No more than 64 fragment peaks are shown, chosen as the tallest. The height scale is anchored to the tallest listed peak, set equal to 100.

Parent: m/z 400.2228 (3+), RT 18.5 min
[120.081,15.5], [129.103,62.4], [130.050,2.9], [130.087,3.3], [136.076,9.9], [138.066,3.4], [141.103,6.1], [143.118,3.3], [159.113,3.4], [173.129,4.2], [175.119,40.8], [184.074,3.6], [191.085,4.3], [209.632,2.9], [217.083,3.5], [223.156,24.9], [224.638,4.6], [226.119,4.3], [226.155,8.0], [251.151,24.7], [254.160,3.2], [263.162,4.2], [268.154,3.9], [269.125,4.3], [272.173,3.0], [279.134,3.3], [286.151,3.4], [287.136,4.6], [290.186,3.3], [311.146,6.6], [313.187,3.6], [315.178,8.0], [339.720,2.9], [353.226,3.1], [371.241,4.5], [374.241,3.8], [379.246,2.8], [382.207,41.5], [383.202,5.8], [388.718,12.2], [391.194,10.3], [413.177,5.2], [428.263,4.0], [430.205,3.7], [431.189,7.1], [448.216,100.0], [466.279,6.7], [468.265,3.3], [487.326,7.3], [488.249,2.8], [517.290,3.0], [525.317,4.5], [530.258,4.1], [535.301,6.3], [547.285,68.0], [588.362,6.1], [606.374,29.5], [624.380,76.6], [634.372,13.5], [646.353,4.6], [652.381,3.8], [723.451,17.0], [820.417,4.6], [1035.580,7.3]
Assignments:
175.119 y1 +R
391.194 y3 +SE
448.216 y4 +G
547.285 y5 +V
646.353 y6 +V
820.417 y8 +SS
251.151 b2 +HI
379.246 b3 +K
466.279 b4 +S
652.381 b6 +SV
286.151 y2-18
287.136 y2-17
430.205 y4-18
431.189 y4-17
530.258 y5-17
224.638 b4-18^2
535.301 b5-18
268.154 b5-18^2
634.372 b6-18
223.156 a2
624.380 a6
217.083 int(SE)
Proposed sequence: HIKSSVVGSER [firm, 99%]
Elemental formula: C50H87N17O17 | Precursor error: -0.0 ppm | Intensity explained: 55% | Backbone bonds with an ion: 8 of 10 | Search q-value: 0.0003 | Organism: Homo sapiens

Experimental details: Species sampled: Homo sapiens. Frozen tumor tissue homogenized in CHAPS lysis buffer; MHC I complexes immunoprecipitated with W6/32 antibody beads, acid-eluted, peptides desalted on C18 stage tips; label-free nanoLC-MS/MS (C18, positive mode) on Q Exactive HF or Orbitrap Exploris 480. Recorded for this sample: material: lung tumor tissue; clinical group: non-small cell lung carcinoma; extract: MHC class I immunoprecipitation (W6/32), eluted peptides. These are peptides measured without any protease digest.